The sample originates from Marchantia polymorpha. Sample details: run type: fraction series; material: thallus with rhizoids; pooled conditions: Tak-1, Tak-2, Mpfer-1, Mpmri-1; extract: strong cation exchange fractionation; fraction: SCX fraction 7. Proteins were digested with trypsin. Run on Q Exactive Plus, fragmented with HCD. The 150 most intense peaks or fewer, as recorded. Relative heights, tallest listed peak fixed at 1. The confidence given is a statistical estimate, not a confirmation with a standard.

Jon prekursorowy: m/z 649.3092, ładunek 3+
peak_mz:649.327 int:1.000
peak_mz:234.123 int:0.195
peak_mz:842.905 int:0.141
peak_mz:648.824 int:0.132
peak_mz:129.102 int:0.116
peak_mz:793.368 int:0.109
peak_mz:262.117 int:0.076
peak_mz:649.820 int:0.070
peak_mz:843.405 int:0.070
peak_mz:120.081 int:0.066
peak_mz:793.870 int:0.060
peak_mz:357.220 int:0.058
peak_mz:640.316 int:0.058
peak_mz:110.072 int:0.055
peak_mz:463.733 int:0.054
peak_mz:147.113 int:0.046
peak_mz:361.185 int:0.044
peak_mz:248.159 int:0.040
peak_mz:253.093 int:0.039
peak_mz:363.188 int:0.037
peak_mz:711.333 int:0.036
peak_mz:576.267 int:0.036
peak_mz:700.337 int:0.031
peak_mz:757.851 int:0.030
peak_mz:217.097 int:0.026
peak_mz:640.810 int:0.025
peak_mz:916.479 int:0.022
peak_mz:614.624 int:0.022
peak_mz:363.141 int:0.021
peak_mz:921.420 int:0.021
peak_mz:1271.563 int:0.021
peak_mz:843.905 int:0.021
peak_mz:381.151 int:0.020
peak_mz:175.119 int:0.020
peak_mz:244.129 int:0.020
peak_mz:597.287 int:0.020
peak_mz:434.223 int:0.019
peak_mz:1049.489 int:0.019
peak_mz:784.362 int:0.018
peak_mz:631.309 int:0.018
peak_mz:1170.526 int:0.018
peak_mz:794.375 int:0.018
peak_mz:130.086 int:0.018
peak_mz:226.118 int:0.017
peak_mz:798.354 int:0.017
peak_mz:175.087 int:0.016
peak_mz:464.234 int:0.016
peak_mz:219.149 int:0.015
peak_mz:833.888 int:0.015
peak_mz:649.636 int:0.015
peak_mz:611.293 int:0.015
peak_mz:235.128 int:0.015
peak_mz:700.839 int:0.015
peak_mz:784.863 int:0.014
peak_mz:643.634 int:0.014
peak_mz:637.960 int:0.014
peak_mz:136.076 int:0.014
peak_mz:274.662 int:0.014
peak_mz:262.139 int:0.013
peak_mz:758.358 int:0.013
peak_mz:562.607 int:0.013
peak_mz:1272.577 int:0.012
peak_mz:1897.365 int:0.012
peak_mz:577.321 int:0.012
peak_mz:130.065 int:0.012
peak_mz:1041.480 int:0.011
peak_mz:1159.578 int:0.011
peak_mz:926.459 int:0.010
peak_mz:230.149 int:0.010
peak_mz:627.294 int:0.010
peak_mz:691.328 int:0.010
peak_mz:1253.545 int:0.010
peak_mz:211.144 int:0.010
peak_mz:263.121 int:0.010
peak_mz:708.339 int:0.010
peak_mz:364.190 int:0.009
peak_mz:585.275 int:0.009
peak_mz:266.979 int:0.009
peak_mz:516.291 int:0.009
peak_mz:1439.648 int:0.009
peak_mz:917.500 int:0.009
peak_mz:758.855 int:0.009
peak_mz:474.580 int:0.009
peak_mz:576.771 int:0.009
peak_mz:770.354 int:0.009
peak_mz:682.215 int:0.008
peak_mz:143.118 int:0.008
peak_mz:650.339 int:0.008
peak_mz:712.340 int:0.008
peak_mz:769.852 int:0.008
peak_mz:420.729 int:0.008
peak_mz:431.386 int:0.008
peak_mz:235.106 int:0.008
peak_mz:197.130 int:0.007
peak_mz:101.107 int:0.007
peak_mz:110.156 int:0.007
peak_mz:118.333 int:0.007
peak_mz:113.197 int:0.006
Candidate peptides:
1. NFVADKTEDSKNYATDK - 0.99
Modified residues: none
Chemical formula: C83H128N22O32
Monoisotopic mass: 1944.9065 Da
Matched intensity: 43%
Cleavages seen: 15 of 16
Organism: Marchantia polymorpha
Residues whose order the peaks leave open: S10-K11
Assignments: {"101.107": "immonium K", "120.081": "immonium F", "129.102": "y1-18", "130.086": "y1-17", "136.076": "immonium Y", "147.113": "y1", "230.149": "int. KT", "234.123": "a2", "235.106": "int. YA", "235.128": "a2 isotope", "244.129": "y2-18", "262.117": "b2", "262.139": "y2", "263.121": "b2 isotope", "361.185": "b3", "363.188": "y3", "364.190": "y3 isotope", "434.223": "y4", "463.733": "y8(2+)", "464.234": "y8(2+) isotope", "597.287": "y5", "611.293": "y16(3+)", "627.294": "y11-18(2+)", "643.634": "parent-17(3+)", "691.328": "y12-18(2+)", "700.337": "y12(2+)", "700.839": "y12(2+) isotope", "711.333": "y6", "712.340": "y6 isotope", "757.851": "y13(2+)", "758.358": "y13(2+) isotope", "758.855": "y13(2+) 2nd isotope", "784.362": "y14-18(2+)", "784.863": "y14-18(2+) isotope", "793.368": "y14(2+)", "793.870": "y14(2+) isotope", "794.375": "y14(2+) 2nd isotope", "833.888": "b15-18(2+)", "842.905": "b15(2+)", "843.405": "b15(2+) isotope", "843.905": "b15(2+) 2nd isotope", "926.459": "y8", "1041.480": "y9", "1170.526": "y10", "1253.545": "y11-18", "1271.563": "y11", "1272.577": "y11 isotope"}